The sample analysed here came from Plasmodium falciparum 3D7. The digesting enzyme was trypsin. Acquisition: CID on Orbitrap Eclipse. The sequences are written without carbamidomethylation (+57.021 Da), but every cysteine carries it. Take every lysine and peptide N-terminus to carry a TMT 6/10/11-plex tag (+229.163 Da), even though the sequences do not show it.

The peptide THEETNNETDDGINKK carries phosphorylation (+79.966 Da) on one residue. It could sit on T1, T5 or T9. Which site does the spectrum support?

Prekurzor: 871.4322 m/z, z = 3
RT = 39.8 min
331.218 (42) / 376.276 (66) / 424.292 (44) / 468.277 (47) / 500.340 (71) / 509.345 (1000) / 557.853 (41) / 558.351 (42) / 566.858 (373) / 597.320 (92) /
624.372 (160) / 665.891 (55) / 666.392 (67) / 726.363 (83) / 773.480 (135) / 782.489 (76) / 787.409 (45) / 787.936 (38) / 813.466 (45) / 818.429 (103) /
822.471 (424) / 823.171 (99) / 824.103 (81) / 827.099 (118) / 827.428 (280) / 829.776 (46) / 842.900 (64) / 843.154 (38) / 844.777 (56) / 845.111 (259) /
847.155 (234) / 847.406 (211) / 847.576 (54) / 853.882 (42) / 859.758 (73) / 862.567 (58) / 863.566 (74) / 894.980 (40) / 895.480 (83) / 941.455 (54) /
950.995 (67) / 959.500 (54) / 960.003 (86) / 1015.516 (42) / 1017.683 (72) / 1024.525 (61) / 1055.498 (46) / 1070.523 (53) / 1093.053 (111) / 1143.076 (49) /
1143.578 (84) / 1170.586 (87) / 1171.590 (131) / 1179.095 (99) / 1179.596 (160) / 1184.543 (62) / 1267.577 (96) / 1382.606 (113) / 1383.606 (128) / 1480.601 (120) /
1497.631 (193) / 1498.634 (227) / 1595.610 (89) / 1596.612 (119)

The modification resides on T9; written in full, THEETNNET[Phospho]DDGINKK. Localization to T9 is in line with b6 at 941.455, b7 at 1055.498 and b8 at 1184.543; localization to T5 is not. The ions b3 at 597.320, b4 at 726.363 and b8 at 1184.543 fit T9 and not T1.

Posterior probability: 99%
Labelled peaks: b1 at 331.218 | y1 at 376.276 | y3^2 at 424.292 | b2 at 468.277 | y5^2 at 509.345 | y6-18^2 at 557.853 | y6-18^2 iso1 at 558.351 | y6^2 at 566.858 | b3 at 597.320 | y7^2 at 624.372 | y8-98^2 at 665.891 | y8-98^2 iso1 at 666.392 | b4 at 726.363 | y3 at 847.576 | y12-98^2 at 894.980 | y12-98^2 iso1 at 895.480 | b6 at 941.455 | y13-98^2 at 959.500 | y13-98^2 iso1 at 960.003 | y5 at 1017.683 | b7 at 1055.498 | b8 at 1184.543 | b9-98 at 1267.577 | b10-98 at 1382.606 | b10-98 iso1 at 1383.606 | b11-98 at 1497.631 | b11-98 iso1 at 1498.634 | b11 at 1595.610 | b11 iso1 at 1596.612